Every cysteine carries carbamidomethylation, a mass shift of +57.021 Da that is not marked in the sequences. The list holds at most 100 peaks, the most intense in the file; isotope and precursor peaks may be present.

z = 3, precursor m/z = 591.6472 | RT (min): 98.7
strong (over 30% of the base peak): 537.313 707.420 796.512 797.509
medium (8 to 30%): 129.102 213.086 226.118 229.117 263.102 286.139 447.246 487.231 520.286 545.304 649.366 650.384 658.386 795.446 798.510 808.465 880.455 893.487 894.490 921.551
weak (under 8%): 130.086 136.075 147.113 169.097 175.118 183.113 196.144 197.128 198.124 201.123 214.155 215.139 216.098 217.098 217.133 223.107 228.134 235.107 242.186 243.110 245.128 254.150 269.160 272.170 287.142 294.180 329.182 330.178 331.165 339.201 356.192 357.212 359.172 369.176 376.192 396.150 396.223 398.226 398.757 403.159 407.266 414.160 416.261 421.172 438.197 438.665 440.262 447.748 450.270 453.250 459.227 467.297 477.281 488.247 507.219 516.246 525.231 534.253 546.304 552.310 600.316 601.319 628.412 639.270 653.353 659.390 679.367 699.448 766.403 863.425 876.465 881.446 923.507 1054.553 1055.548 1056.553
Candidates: {"KIPQPDSNPFNQLFK": "90%"}
Monoisotopic mass: 1771.9257 Da
Explained intensity: 18%
Bonds covered: 9 of 14
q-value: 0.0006
From protein: very-long-chain enoyl-CoA reductase (MEDL_17053, A0A8S3R6L9)
Location: 223-237
Protein's organism: Mytilus edulis
Residues the ladder does not order: K1-I2, P3-Q4, P5-D6, P9-F10, N11-Q12
Ions assigned: 129.102 = y1-H2O, 130.086 = y1-NH3, 147.113 = y1, 242.186 = b2, 294.180 = y2, 407.266 = y3, 447.246 = y7++, 447.748 = y7++ M+1, 450.270 = b4-NH3, 467.297 = b4, 649.366 = y5, 679.367 = b6, 766.403 = b7, 863.425 = b8-NH3, 876.465 = y7-NH3, 880.455 = b8, 893.487 = y7, 894.490 = y7 M+1
Apparently also in the isolation window: FDLTGIPPAPR/2 at m/z 592.33, with 175.118 = y1, 263.102 = b2, 272.170 = y2, 440.262 = y4, 534.253 = b5, 537.313 = y5, 707.420 = y7, 808.465 = y8, 921.551 = y9

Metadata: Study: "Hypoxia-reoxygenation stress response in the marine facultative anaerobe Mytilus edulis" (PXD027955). The sample was prepared from Mytilus edulis. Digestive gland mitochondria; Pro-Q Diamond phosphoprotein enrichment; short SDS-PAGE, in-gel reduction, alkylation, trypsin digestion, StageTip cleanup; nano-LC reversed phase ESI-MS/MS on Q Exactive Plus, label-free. The sample: material: digestive gland mitochondria; extract: phosphoprotein enrichment; treatment: hypoxia-reoxygenation (10 min anoxia, 15 min reoxygenation). Digest: trypsin.